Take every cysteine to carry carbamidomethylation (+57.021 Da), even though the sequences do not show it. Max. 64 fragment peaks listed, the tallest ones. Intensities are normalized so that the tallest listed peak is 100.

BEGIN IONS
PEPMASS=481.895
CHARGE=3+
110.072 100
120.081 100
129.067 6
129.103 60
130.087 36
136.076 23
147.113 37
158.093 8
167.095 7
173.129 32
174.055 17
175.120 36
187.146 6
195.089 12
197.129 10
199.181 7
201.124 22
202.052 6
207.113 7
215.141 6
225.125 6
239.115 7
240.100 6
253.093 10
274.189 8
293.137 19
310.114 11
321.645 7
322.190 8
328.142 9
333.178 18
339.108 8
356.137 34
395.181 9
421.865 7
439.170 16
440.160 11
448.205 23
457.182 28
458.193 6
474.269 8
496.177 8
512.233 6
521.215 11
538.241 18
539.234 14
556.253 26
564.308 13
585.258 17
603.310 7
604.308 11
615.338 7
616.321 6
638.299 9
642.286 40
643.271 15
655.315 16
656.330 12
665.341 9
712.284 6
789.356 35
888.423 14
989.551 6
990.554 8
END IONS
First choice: W(+31.99)HTVVFGHDGEK (confidence 0.90)
Chemical formula: C65H90N18O20
Calculated monoisotopic mass: 1442.6579 Da
Explained intensity: 69%
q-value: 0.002
From protein: Laminin subunit alpha-3 (LAMA3, Q16787)
Assignments: 120.081 Imm-F, 110.072 Imm-H, 129.103 y1-H2O+, 642.286 y6+, 147.113 y1+, 130.087 y1-NH3+, 789.356 y7+, 356.137 b2+, 173.129 int. TV-CO, 457.182 b3+, 556.253 b4+, 448.205 y4+, 201.124 int. TV, 293.137 y5++, 538.241 b4-H2O+, 333.178 y3+, 585.258 y5+, 655.315 b5+, 439.170 b3-H2O+, 888.423 y8+, 195.089 int. GH, 310.114 int. GHD, 253.093 int. HD, 395.181 y7++, 328.142 a2+, 321.645 y6++, 167.095 y3++, 239.115 int. HT

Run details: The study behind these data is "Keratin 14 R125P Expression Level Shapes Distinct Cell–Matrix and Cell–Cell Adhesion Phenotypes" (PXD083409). Source species: Homo sapiens. Sample conditions: material: integrin adhesion complexes from keratinocytes; time: 72 h culture; extract: DTBP-crosslinked integrin adhesion complex isolation, in-gel trypsin digestion. The digest was prepared with trypsin. The measurements were made on Q Exactive HF.